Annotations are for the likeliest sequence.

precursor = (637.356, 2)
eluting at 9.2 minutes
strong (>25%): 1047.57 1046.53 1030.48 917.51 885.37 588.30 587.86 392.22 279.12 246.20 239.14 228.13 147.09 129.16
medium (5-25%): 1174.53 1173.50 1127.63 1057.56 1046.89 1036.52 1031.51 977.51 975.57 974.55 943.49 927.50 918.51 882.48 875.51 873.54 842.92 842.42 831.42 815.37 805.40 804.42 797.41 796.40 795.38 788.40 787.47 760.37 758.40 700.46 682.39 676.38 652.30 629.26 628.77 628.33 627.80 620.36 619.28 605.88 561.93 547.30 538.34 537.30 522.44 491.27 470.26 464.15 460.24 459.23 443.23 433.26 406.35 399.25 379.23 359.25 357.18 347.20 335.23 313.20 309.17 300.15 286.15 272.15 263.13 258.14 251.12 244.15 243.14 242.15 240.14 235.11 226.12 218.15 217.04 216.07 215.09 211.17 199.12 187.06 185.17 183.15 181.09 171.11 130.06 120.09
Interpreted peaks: y1-H2O (129.16), y1 (147.09), b2-NH3 (211.17), y2 (218.15), b2 (228.13), y3 (347.20), b3 (357.18), y4-NH3 (443.23), y8²⁺ (459.23), y4 (460.24), b4 (470.26), y5 (547.30), y10²⁺ (588.30), parent-H2O²⁺ (628.33), y6 (676.38), b7-H2O (796.40), y7 (804.42), y7 13C (805.40), y8 (917.51), y8 13C (918.51), b8 (927.50), y9 (1046.53), b10 (1127.63)
Interpretation: VKEIQESLEAK - near certain
Modifications: none
Elemental formula: C55H96N14O20
Monoisotopic mass: 1272.6925 Da
Bonds covered: 10 of 10
Observed mass: 1272.697 Da

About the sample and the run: The biological source of the sample is Nitrosopumilus maritimus SCM1. Sample details: strain: SCM1; material: whole cells; medium: trace metal clean medium with 1 mM ammonia. Cleavage enzyme: trypsin. The data come from Orbitrap Fusion. Expect fragment mass errors of up to 0.5 m/z.